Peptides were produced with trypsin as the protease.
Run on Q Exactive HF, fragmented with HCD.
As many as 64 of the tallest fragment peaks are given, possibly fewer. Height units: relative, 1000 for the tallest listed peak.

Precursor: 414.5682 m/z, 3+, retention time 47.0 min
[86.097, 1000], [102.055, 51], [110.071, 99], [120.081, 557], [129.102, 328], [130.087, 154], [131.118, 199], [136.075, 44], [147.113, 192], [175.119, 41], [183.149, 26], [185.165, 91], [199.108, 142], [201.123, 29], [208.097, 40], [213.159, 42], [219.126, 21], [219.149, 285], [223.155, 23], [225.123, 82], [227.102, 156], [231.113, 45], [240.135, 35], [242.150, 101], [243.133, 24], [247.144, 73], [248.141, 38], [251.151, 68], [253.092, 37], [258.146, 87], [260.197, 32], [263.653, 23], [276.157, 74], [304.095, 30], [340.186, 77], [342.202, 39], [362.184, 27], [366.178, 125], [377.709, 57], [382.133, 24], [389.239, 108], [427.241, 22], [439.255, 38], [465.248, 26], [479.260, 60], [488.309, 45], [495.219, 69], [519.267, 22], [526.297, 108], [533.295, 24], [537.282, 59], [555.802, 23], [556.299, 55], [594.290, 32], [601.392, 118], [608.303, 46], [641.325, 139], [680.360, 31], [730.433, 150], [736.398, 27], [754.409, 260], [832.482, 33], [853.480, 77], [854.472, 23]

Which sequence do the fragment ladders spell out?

With a charge of 3+, the precursor at m/z 414.5682 amounts to 1240.683 Da as a neutral molecule.

y series, reading in from the C-terminus, initial value water plus a proton (19.018):
y1 147.113: +128.095 = K
y2 276.157: +129.044 = E
y3 389.239: +113.082 = L/I
y4 526.297: +137.058 = H
y5 641.325: +115.028 = D
y6 754.409: +113.084 = L/I
y7 853.480: +99.071 = V
Last y ion to MH+: 388.21 = residues not identified by this step

Sequence with mass gaps: [388.21 Da]VLDHLEK. Leu and Ile weigh the same, so both are written L.

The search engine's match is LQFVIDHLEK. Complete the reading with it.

388.21 Da is LQF, whose residues add up to 388.211.
Whole peptide: calculated 1240.682 Da, measured 1240.683.

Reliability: 99%
Fragment ions: 86.097 is imm L/I, 120.081 is imm F, 129.102 is y1-H2O, 219.149 is int(FV-CO), 754.409 is y6, 147.113 is y1, 130.087 is y1-NH3, 641.325 is y5, 366.178 is int(IDH), 526.297 is y4, 389.239 is y3, 242.150 is b2, 110.071 is imm H, 185.165 is int(VI-CO), 258.146 is y2-H2O, 225.123 is b2-NH3, 853.480 is y7, 276.157 is y2, 247.144 is int(FV), 495.219 is int(DHLE), 251.151 is int(HL), 479.260 is int(IDHL), 377.709 is y6^2, 102.055 is imm E, 213.159 is int(VI), 253.092 is int(DH), 736.398 is y6-H2O, 465.248 is int(VIDH), 243.133 is int(LE), 263.653 is y4^2, 223.155 is int(HL-CO), 555.802 is y9-H2O^2, 427.241 is y7^2